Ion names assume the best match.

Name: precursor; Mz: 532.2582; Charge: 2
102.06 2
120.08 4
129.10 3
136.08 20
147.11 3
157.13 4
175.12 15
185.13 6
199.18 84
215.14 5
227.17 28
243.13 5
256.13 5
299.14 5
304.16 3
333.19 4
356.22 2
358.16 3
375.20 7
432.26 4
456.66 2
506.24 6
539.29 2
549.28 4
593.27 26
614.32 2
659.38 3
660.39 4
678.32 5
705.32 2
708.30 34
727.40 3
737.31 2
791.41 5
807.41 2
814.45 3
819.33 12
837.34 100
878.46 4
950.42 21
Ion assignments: [(175.12, "y1 +R"), (304.16, "y2 +E"), (375.20, "y3 +A"), (506.24, "y4 +M"), (593.27, "y5 +S"), (708.30, "y6 +D"), (837.34, "y7 +E"), (950.42, "y8 +L"), (227.17, "b2 +LL"), (356.22, "b3 +E"), (819.33, "y7-H2O"), (199.18, "a2"), (215.14, "LE-CO internal"), (243.13, "LE internal"), (102.06, "Imm-E")]
Rank 1: LLEDSMAER [0.99]
PTMs: none | Formula: C43H74N12O17S | Calculated mass: 1062.5016 Da | Mass error: +0.3 ppm | Matched intensity: 77% | Cleavages seen: 8 of 8 | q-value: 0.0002 | Order not shown by the fragments: none

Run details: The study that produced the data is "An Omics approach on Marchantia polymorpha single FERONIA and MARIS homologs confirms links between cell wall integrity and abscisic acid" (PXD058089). Taxonomy: Marchantia polymorpha. Experimental condition: run type: fraction series; material: thallus with rhizoids; pooled conditions: Tak-1, Tak-2, Mpfer-1, Mpmri-1; extract: strong cation exchange fractionation; fraction: SCX fraction 6. Proteins were cut into peptides with trypsin. Tandem mass spectra were obtained on Q Exactive Plus by means of HCD fragmentation.